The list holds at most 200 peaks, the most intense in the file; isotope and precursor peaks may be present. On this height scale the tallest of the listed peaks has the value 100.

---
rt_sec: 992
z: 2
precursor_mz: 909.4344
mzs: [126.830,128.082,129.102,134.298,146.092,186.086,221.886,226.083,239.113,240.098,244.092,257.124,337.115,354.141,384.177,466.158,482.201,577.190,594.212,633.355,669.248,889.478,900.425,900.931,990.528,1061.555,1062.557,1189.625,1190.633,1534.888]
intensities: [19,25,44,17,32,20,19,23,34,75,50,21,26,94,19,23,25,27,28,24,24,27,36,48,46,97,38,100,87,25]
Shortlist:
#1 QQNEEGAATAANTQEKK (90%)
PTMs: none
Elemental formula: C72H120N24O31
Theoretical neutral mass: 1816.8551 Da
Error: -0.5 ppm
Bond coverage: 6 of 16
Identified fragments: 1189.625 y12; 1061.555 y10; 354.141 b3-NH3; 1190.633 y12 iso1; 240.098 b2-NH3; 244.092 NE internal; 900.931 precursor-NH3 2+; 990.528 y9; 129.102 y1-H2O; 1062.557 y10 iso1; 900.425 precursor-H2O 2+; 239.113 b2-H2O; 889.478 y8; 482.201 b4-H2O; 669.248 b6-NH3; 633.355 y5; 226.083 NE-H2O internal; 257.124 b2; 186.086 AN internal

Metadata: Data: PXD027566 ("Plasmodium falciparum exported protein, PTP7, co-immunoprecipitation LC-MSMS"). The sample material stems from Plasmodium falciparum 3D7. Conditions of this sample: material: infected red blood cells, mid-trophozoite stage; genotype: PTP7-GFP endogenous tag; treatment: GFP-Trap pull-down of PTP7-GFP; time: mid-trophozoite stage; medium: RPMI 1640 with human serum and AlbuMAX II, human red blood cells; extract: co-immunoprecipitation eluate (GFP-Trap). The digestion used trypsin. Mass spectrometer used: Q Exactive HF.